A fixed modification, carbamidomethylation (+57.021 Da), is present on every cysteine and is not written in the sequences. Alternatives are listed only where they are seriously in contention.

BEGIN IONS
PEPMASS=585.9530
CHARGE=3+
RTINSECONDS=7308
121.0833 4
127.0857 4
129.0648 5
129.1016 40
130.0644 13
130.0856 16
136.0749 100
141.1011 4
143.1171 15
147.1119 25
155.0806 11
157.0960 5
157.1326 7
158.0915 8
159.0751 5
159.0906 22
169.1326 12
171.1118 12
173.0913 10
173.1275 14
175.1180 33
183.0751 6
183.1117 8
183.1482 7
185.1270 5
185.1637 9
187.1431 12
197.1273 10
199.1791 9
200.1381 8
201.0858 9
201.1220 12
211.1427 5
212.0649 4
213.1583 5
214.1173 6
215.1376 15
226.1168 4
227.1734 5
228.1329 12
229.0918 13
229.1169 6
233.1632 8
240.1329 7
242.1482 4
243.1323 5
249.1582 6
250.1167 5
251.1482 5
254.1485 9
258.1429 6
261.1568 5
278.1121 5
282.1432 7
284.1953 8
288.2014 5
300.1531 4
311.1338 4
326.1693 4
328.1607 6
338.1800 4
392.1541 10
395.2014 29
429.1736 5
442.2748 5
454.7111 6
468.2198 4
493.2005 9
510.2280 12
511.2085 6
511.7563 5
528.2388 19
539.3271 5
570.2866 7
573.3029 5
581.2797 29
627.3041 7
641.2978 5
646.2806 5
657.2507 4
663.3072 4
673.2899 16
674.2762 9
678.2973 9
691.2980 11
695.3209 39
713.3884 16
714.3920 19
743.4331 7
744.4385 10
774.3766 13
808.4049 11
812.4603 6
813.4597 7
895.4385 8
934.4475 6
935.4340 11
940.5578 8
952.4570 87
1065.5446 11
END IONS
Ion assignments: 175.1180 y1, 338.1800 y2, 395.2014 y3, 581.2797 y4, 695.3209 y5, 808.4049 y6, 895.4385 y7, 952.4570 y8, 1065.5446 y9, 201.0858 b2, 300.1531 b3, 528.2388 b5, 691.2980 b6, 158.0915 y1-NH3, 678.2973 y5-NH3, 934.4475 y8-H2O, 935.4340 y8-NH3, 468.2198 y8-NH3++, 663.3072 y11-NH3++, 183.0751 b2-H2O, 282.1432 b3-H2O, 510.2280 b5-H2O, 511.2085 b5-NH3, 673.2899 b6-H2O, 674.2762 b6-NH3, 173.0913 a2, 143.1171 int AV-CO, 171.1118 int AV, 173.1275 int SL-CO, 183.1117 int SL-H2O, 200.1381 int LN-CO, 201.1220 int SL, 214.1173 int VN, 228.1329 int LN, 229.0918 int NN, 240.1329 int IGS-H2O, 250.1167 int NY-CO, 258.1429 int IGS, 278.1121 int NY, 328.1607 int VNN, 392.1541 int NNY, 136.0749 immonium Y, 159.0906 immonium W
Leading candidate: EAVNNYIGSLNWGYR [almost certain]
Mods: none | Elemental formula: C79H114N22O24 | Theoretical neutral mass: 1754.8376 Da | Error: -0.3 ppm | Matched intensity: 59% | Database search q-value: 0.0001 | Taxon: Sparus aurata

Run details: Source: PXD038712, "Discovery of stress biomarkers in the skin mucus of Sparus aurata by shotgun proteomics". The sample comes from Sparus aurata. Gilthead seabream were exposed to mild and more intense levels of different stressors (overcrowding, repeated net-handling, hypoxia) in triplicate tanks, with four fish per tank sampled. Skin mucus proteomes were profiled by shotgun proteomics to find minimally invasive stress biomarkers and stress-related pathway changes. Conditions of this sample: material: skin mucus; treatment: hypoxia. Protease: trypsin. Instrument | Q Exactive.